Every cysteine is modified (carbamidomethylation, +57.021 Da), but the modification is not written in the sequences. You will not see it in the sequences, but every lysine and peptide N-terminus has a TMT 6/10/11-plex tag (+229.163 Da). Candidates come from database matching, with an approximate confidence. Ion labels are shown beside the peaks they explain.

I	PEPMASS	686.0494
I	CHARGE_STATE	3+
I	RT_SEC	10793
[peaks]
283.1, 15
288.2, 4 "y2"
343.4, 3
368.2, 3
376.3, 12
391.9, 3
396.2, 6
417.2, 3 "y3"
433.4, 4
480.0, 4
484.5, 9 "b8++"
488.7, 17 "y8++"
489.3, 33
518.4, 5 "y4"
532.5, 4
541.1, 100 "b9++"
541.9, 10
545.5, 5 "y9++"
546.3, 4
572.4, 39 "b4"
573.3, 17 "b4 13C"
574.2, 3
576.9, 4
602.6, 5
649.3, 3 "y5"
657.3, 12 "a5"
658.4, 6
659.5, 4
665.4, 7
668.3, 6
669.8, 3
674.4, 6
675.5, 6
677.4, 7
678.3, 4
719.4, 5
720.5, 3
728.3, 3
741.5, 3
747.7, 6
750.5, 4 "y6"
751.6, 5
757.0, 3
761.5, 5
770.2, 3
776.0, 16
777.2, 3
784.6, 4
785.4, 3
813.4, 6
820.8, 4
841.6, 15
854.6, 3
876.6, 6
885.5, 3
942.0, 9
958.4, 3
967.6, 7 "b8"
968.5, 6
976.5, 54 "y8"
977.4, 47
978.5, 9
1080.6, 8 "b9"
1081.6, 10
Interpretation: GLTAIPANLPETMTEIR
Confidence: 99%
PTMs: only the fixed ones; Molecular formula: C87[13C]4H155N22[15N]O28S; Taxon: Homo sapiens; Measured neutral mass: 2055.126 Da

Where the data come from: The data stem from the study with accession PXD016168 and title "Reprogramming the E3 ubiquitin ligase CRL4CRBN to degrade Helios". Sample species: Homo sapiens. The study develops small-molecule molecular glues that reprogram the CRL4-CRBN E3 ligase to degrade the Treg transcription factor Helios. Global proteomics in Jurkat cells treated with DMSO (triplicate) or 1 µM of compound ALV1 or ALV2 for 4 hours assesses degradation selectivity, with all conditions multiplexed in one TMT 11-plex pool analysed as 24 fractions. The sample: run type: fraction series; strain: Jurkat; material: cells; health: T-cell acute lymphoblastic leukemia cell line; time: 4 hours; tmt channels: vehicle (DMSO) x3, ALV1 1 µM, ALV2 1 µM; fraction: 5. Proteins were digested with trypsin. Spectra were acquired by CID fragmentation; the instrument was Orbitrap Fusion Lumos. Fragment tolerance: 0.5 m/z.